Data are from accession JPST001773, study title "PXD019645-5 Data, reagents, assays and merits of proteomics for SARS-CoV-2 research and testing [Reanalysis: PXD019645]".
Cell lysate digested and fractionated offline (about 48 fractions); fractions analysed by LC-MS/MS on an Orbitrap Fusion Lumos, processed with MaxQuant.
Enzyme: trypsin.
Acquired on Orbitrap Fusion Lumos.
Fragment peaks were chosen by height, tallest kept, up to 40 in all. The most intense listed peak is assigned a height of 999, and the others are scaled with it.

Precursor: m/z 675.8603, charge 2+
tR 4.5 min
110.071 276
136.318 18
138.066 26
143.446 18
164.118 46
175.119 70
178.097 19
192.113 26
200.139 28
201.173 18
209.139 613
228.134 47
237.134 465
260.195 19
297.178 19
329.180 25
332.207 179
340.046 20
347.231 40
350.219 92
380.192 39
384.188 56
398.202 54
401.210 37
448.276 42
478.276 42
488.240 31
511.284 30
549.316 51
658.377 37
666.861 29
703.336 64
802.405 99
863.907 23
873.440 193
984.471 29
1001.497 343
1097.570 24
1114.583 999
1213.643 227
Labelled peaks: y1 +R (175.119), y3 +PE (401.210), y4 +S (488.240), y6 +NT (703.336), y7 +V (802.405), y8 +A (873.440), y9 +Q (1001.497), y10 +I (1114.583), y11 +V (1213.643), b2 +HV (237.134), b3 +I (350.219), b4 +Q (478.276), b5 +A (549.316), y3-NH3 (384.188), y9-NH3 (984.471), b3-H2O (332.207), a2 (209.139), precursor-H2O^2+ (666.861), H immonium (110.071)
Assignment: HVIQAVNTSPER
Match probability: 0.99
Alternatives: none close
PTMs: none | Calculated mass: 1349.7052 Da | Mass error: +0.7 ppm | Intensity explained: 86% | Order taken from the database: N7-T8, P10-E11